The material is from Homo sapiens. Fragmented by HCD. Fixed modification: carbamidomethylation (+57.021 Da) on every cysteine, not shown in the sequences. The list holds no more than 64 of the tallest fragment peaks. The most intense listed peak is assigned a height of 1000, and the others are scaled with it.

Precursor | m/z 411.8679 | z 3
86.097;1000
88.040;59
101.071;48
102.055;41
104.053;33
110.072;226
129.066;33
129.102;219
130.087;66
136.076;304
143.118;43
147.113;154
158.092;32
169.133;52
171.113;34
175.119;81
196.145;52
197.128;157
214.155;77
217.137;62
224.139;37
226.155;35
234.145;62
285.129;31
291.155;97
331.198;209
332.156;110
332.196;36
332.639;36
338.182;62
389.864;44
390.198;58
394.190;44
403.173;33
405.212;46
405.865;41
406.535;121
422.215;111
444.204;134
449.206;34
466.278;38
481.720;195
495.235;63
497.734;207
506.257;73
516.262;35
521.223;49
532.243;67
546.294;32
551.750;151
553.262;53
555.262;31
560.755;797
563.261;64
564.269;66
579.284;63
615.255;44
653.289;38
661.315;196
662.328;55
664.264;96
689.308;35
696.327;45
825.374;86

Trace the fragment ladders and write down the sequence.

From precursor m/z 411.8679 and charge 3+, the neutral mass comes to 1232.582 Da.

y ions, from the C-terminus, starting at water plus a proton (19.018):
y1 175.119: +156.101 = R
y2 338.182: +163.063 = Y
y3 466.278: +128.096 = K
y5 696.327: +230.049 = a mass that would fit D + D
y6 825.374: +129.047 = E
Step from the last y ion to MH+: 408.22 = a stretch of undetermined residues

Series: b; read from: N-terminus; start: a proton (1.007):
b2 171.113: +170.106 = possibly A + V, or G + L/I
b ion 653.289: +482.176 = a stretch of undetermined residues

Joining the ladders at b 171.113 and y 825.374: 238.11 = possibly H + T
Joining the ladders at b 653.289 and y 696.327: 115.02 = D
Joining the ladders at b 653.289 and y 466.278: 115.03 = D

Sequence with mass gaps: [170.106 Da][238.11 Da]EDDKYR.

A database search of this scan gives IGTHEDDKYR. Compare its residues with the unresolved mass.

IG accounts for the 170.106 gap (calc. 170.106).
TH accounts for the 238.11 gap (calc. 238.107).
Peptide mass: 1232.579 Da (calculated).

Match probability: 99%
Fragment annotation:
- immonium L/I, 86.097
- y9²⁺, 560.755
- immonium Y, 136.076
- immonium H, 110.072
- y7²⁺, 481.720
- y9-H2O²⁺, 551.750
- y4²⁺, 291.155
- y6, 825.374
- y1, 175.119
- y8²⁺, 532.243
- y2, 338.182
- immonium D, 88.040
- y5, 696.327
- a2, 143.118
- immonium E, 102.055
- precursor-H2O³⁺, 405.865
- b6, 653.289
- y3, 466.278
- b2, 171.113
- y1-NH3, 158.092